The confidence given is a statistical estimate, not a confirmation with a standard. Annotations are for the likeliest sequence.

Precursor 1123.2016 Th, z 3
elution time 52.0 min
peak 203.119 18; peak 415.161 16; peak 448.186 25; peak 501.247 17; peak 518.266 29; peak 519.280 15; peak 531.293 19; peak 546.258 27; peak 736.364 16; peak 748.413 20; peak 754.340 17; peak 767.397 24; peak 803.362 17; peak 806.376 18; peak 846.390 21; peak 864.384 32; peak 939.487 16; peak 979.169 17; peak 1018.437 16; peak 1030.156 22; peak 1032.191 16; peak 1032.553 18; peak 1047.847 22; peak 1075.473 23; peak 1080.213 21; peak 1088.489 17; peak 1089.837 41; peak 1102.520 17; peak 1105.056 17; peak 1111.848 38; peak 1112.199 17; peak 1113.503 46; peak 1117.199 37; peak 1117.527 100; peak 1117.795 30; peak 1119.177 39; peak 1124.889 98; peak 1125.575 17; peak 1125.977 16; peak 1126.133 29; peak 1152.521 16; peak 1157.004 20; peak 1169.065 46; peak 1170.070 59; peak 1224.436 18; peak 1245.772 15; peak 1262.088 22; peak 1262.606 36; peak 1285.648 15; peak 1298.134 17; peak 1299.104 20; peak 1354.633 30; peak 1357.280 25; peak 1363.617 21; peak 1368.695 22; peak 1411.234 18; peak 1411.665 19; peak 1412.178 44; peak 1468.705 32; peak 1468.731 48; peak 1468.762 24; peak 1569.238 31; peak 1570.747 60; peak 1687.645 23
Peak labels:
531.293 → y4
939.487 → y15^2+
1169.065 → y19^2+
1262.088 → y20^2+ +W
1354.633 → y22^2+ +NA
1411.665 → y23^2+ +N
1569.238 → y26^2+ +SDI
546.258 → b5
1088.489 → b10
415.161 → b4-H2O
1075.473 → b19-NH3^2+
203.119 → a2
518.266 → a5
1117.199 → p-H2O^3+
1117.527 → p-NH3^3+
1412.178 → y23^2+ isotope
Plausible peptides: {"MVSDINNAWGC(cam)LEQAEKGYEEWLLNEIR": "fairly confident, 90%"}
Chemical formula: C147H223N39O48S2
Theoretical neutral mass: 3366.5649 Da
Matched intensity: 28%
Bond coverage: 8 of 27
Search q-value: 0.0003

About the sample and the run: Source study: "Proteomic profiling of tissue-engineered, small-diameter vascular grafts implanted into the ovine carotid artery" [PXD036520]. Sample from Ovis aries. For digestion, trypsin was used. The mass spectrometer was timsTOF Pro.